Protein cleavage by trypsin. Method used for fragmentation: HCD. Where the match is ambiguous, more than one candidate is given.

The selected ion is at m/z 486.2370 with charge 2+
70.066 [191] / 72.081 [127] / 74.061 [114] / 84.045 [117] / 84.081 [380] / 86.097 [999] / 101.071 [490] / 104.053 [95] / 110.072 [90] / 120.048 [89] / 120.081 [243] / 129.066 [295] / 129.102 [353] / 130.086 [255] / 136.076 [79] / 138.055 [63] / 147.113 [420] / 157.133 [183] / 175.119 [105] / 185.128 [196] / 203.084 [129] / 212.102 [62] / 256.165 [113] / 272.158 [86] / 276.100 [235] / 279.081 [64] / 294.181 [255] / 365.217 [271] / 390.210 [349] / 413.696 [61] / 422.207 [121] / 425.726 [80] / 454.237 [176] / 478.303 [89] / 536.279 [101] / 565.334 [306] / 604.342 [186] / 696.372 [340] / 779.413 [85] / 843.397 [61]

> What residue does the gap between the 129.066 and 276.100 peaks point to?
That is a gap of 147.034, so it matches methionine (M) with oxidation (residue mass 147.035).

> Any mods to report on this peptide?
Yes, the following: oxidation on M3.

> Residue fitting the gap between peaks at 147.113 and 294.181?
Observed 147.068, residue mass 147.068, matched to phenylalanine (F).

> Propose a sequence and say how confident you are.
GAM(+15.99)MSIAFK - 99%

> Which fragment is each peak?
immonium K-NH3 84.081 | immonium L/I 86.097 | a2 101.071 | immonium M 104.053 | immonium F 120.081 | b2 129.066 | y1-H2O 129.102 | y1-NH3 130.086 | y1 147.113 | int IA-CO 157.133 | int IA 185.128 | b3-CH4SO 212.102 | int SIA 272.158 | b3 276.100 | int M(+15.99)M 279.081 | y2 294.181 | y3 365.217 | y7-CH4SO++ 390.210 | y7-NH3++ 413.696 | y7++ 422.207 | precursor-CH4SO++ 454.237 | y4 478.303 | y5 565.334 | y6 696.372 | y7-CH4SO 779.413

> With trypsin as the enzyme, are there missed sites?
No.

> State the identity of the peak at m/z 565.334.
The signal at m/z 565.334 corresponds to y5, namely the last 5 residues (SIAFK), charge 1+.

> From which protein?
Replication factor C subunit 1 (RFC1, P35251), residues 782 to 790.

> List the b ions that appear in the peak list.
b2 and b3.